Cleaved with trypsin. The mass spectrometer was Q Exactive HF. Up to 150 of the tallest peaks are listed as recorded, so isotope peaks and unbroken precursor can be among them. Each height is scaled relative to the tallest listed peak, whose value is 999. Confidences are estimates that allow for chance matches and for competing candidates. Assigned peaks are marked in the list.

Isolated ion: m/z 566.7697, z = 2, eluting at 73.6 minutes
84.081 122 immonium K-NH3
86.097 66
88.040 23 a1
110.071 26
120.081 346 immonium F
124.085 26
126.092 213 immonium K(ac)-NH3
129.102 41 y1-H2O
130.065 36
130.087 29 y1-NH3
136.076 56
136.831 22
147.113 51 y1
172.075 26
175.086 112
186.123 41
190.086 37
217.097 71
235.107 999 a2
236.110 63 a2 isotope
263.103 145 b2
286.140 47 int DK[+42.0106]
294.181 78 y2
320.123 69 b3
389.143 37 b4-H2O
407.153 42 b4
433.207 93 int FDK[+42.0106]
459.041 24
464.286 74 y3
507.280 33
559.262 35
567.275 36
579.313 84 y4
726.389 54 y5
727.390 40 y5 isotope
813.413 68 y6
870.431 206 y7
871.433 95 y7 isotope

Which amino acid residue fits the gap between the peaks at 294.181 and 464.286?
The distance between the peaks is 170.105, which fits the residue mass of lysine (K) with acetylation, 170.106.

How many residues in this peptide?
Peptide length = 9 residues.

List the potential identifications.
DFGSFDK[+42.0106]FK
ID confidence: very high

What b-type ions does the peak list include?
b2, b3 and b4.